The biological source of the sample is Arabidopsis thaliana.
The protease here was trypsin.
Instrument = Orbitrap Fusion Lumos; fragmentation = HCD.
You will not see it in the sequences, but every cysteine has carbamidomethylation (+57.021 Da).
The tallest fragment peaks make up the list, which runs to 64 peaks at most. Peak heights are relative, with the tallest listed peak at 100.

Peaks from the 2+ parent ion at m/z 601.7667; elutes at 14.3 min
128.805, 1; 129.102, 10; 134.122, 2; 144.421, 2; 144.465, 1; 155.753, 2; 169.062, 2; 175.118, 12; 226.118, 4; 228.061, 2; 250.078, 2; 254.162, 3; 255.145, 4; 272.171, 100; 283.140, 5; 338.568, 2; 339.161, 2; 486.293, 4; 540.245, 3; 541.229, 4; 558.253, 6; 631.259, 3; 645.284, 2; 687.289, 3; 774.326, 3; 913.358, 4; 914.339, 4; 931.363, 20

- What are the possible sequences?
  - [+42.0106]-SGNKEEEDPR 99%

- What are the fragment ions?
  175.118  y1
272.171  y2
645.284  y5
774.326  y6
558.253  b5
687.289  b6
931.363  b8
254.162  y2-H2O
255.145  y2-NH3
169.062  b2-H2O
540.245  b5-H2O
541.229  b5-NH3
913.358  b8-H2O
914.339  b8-NH3

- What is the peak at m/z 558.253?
  m/z 558.253 corresponds to b5, i.e. the first 5 residues (SGNKE), charge 1+.

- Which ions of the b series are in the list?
  b5, b6 and b8.

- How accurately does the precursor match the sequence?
  The error is -1.9 ppm, given a calculated m/z of 601.7678.

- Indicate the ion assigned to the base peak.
  m/z 272.171 represents y2, namely the last 2 residues (PR), charge 1+.